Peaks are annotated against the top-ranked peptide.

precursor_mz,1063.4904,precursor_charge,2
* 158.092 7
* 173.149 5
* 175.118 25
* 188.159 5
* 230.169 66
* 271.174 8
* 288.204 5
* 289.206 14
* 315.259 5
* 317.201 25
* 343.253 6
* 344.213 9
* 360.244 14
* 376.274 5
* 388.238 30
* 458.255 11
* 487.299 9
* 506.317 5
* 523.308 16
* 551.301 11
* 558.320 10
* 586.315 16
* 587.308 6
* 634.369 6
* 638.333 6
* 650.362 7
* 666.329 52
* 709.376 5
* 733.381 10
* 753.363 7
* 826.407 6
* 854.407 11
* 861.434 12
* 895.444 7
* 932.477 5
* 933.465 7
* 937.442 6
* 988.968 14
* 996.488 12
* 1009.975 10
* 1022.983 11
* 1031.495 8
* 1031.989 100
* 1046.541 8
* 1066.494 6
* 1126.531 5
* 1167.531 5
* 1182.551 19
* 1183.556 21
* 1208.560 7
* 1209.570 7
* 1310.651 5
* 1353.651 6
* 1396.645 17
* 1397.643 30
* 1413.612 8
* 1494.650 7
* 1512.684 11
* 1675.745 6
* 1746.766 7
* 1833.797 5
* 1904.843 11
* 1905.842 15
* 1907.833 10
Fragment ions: 158.092 -> y1-NH3 | 175.118 -> y1 | 230.169 -> whole tag | 271.174 -> y2-NH3 | 288.204 -> y2 | 289.206 -> a1 | 317.201 -> b1 | 360.244 -> a2 | 388.238 -> b2 | 487.299 -> y4 | 523.308 -> a3 | 551.301 -> b3 | 638.333 -> a4 | 650.362 -> y5 | 666.329 -> b4 | 753.363 -> b5 | 826.407 -> a6 | 854.407 -> b6 | 895.444 -> y7 | 937.442 -> b7-CH4SO | 996.488 -> y8 | 1031.495 -> precursor-CH4SO^2 | 1066.494 -> b8-CH4SO | 1167.531 -> b9-CH4SO | 1396.645 -> y12-CH4SO
Candidate: (+229.16)-SAYDSTM(+15.99)ETMNYAQIR 99%
Mods: a TMT 6/10/11-plex tag on the N-terminus and oxidation on M7
Elemental formula: C86[13C]4H141N22[15N]O32S2
Monoisotopic mass: 2124.9659 Da
Error: +0.2 ppm
Intensity explained: 46%

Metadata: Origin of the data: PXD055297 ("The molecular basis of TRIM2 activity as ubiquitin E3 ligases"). The study's record names Homo sapiens and Mus musculus. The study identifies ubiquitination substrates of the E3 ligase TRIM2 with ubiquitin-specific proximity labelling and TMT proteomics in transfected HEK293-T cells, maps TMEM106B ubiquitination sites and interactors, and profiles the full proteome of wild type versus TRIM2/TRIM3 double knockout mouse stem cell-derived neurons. Conditions of this sample: method: TMT isobaric labelling, high pH reversed-phase fractionation, nanoLC-MS/MS DDA; fraction: fraction 7. Protease for the digest: trypsin. The technique used to fragment the peptides was HCD.